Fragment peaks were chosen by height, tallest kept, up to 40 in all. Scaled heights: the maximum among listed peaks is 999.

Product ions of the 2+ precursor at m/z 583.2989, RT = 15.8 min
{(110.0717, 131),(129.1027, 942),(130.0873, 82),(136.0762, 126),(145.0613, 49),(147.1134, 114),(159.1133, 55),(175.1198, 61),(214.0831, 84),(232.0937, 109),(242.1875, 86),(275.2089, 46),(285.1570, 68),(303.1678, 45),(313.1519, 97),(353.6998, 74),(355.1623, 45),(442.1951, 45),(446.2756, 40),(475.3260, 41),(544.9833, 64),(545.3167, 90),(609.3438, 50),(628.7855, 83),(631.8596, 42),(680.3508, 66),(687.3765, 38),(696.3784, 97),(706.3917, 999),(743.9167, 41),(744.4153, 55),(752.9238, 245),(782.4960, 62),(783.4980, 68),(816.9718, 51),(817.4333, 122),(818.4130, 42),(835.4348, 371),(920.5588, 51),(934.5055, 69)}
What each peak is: 175.1198: y1 +R | 446.2756: y4 +TAV | 609.3438: y5 +Y | 706.3917: y6 +P | 353.6998: y6^2 | 835.4348: y7 +E | 934.5055: y8 +V | 145.0613: b2 +SG | 232.0937: b3 +S | 818.4130: y7-NH3 | 214.0831: b3-H2O | 313.1519: b4-H2O | 442.1951: b5-H2O | 136.0762: imm. Y
Best candidate: SGSVEPYTAVR (99%)
Mods: none; Chemical formula: C50H80N14O18; Calculated monoisotopic mass: 1164.5775 Da; Error: +4.9 ppm; Explained intensity: 44%; Bonds covered: 7 of 10; Protein match: VacJ lipoprotein, putative (DVU_1242, Q72CP1); Residues: 250-260; Species: Nitratidesulfovibrio vulgaris

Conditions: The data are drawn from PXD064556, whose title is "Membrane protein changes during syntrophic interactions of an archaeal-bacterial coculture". Species listed for the study: Nitratidesulfovibrio vulgaris str. Hildenborough and Methanococcus maripaludis S2. The sample: material: whole cells; medium: CCMA medium, anaerobic, 37 °C; time: stationary phase. For digestion, trypsin was used. Instrument and fragmentation method: Orbitrap Exploris 480, HCD.